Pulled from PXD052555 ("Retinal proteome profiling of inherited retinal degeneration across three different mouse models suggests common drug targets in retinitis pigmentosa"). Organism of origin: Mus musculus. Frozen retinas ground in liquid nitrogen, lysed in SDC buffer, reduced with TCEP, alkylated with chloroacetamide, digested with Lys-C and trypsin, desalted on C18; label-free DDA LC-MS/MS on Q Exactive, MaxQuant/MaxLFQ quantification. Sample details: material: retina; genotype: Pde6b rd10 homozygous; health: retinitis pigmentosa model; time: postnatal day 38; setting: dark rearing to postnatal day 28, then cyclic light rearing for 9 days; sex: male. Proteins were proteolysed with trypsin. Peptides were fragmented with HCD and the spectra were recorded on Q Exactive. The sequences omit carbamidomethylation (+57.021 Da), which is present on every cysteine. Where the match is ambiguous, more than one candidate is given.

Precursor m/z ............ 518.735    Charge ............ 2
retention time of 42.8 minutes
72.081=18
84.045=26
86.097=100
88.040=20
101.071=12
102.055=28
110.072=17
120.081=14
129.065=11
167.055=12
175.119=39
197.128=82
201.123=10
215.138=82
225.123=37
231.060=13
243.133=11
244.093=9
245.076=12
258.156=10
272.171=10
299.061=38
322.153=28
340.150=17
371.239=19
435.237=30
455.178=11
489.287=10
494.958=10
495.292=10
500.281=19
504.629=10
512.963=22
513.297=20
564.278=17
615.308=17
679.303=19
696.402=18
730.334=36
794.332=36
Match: ELDDELM(+15.99)R
P(correct): 0.99
Modifications: oxidation on M7
Cleavages seen: 6 of 7
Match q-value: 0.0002
Protein match: Ketimine reductase mu-crystallin (Crym, O54983)
Taxon: Mus musculus
Observed mass: 1035.455 Da
Annotated peaks: imm E-H2O (84.05), imm L/I (86.10), imm D (88.04), a1+ (102.06), y1+ (175.12), a2+ (215.14), b2-H2O+ (225.12), DD internal (231.06), b2+ (243.13), DE internal (245.08), y2-CH4SO+ (258.16), y2+ (322.15), b3-H2O+ (340.15), y3-CH4SO+ (371.24), y3+ (435.24), b4-H2O+ (455.18), y4-CH4SO+ (500.28), y4+ (564.28), y5-CH4SO+ (615.31), y5+ (679.30), y6-CH4SO+ (730.33), y6+ (794.33)